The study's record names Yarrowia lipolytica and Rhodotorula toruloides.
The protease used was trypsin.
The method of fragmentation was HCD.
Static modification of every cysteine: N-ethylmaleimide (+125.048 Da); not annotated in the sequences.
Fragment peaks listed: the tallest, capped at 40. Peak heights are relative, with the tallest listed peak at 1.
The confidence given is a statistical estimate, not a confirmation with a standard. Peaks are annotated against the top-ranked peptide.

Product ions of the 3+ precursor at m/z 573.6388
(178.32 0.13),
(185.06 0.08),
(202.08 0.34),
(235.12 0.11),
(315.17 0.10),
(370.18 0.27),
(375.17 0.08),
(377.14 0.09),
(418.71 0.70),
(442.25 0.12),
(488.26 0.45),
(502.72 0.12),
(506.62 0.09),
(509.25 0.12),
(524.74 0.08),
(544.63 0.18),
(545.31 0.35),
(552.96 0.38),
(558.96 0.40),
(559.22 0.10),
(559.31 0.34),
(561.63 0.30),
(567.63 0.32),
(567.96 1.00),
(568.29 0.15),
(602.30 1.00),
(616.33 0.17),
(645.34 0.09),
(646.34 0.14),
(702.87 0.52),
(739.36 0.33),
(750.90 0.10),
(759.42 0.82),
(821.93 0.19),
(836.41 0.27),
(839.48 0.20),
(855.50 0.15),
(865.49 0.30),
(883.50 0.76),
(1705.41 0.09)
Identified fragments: 488.26 y4; 602.30 y5 +N; 739.36 y6 +H; 370.18 y6^2+; 836.41 y7 +P; 418.71 y7^2+; 646.34 y11^2+; 702.87 y12^2+ +L; 759.42 y13^2+ +L; 506.62 y13^3+; 544.63 y14^3+ +N; 202.08 b2 +SN; 315.17 b3 +L; 883.50 b8; 442.25 b8^2+; 559.31 b10^2+ +PH; 616.33 b11^2+ +N; 750.90 y13-NH3^2+; 185.06 b2-NH3; 865.49 b8-H2O; 855.50 a8; 567.63 p-H2O^3+; 567.96 p-NH3^3+; 235.12 int. PH
Candidates, best first: {"SNLLRPTTPHNGQQR": "99%"}
Modified residues: none
Calculated monoisotopic mass: 1717.8972 Da
Explained intensity: 75%
Bond coverage: 8 of 14
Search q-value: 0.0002
Neutral mass: 1717.895 Da